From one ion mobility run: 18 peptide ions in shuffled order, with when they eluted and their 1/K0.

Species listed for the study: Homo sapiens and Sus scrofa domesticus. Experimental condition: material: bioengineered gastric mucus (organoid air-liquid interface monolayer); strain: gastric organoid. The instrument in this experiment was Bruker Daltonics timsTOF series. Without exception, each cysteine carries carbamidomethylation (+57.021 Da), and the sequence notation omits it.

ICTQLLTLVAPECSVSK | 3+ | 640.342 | 50.8 min | 0.889
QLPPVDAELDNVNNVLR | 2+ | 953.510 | 50.9 min | 1.088
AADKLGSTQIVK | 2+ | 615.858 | 17.2 min | 0.896
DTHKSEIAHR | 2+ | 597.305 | 1.8 min | 0.899
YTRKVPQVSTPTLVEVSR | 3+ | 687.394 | 32.2 min | 0.844
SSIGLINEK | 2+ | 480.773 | 21.3 min | 0.790
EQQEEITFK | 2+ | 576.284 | 19.3 min | 0.844
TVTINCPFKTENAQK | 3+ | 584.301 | 25.9 min | 0.795
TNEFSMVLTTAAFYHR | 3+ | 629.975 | 67.6 min | 0.821
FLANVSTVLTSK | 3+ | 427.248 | 40.8 min | 0.730
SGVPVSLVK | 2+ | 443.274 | 24.8 min | 0.738
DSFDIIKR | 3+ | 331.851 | 24.5 min | 0.674
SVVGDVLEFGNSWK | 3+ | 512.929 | 58.4 min | 0.787
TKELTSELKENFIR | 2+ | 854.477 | 32.5 min | 1.041
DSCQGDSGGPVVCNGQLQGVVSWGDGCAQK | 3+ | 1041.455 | 43.0 min | 0.982
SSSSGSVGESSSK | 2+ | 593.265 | 1.8 min | 0.858
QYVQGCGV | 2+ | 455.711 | 15.1 min | 0.770
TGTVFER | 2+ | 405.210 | 11.4 min | 0.727